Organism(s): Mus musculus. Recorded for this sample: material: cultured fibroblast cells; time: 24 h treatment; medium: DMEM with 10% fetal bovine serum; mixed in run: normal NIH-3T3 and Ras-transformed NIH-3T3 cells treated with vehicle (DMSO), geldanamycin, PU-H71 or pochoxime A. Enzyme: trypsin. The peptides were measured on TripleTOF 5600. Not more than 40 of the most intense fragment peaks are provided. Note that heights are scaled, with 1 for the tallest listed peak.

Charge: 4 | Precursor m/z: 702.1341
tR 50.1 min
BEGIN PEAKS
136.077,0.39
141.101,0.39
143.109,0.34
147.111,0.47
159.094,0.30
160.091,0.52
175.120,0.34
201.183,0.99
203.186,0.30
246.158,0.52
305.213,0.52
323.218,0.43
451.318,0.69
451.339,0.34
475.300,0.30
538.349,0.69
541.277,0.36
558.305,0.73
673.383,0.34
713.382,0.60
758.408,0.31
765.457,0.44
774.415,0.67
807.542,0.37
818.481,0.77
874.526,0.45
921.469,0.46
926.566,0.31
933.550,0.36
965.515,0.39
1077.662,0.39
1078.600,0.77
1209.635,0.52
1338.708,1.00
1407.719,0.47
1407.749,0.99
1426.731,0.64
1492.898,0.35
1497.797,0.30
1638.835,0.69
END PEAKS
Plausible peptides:
1) (+304.21)-RLEDFLMESVNFSPANLSK(+304.21) (90%)
Calculated mass: 2804.4992 Da | Intensity explained: 32% | Bond coverage: 8 of 18 | Observed mass: 2804.507 Da | Residues the ladder does not order: R1-D4, F5-L6, M7-E8, V10-N11, F12-S13, P14-L17
Assigned peaks: tag ion = 305.213 | y1 = 451.318 | y2 = 538.349 | b9++ = 713.382 | b4 = 818.481 | y6 = 933.550 | b6 = 1078.600 | b8 = 1338.708 | b9-H2O = 1407.719 | b11 = 1638.835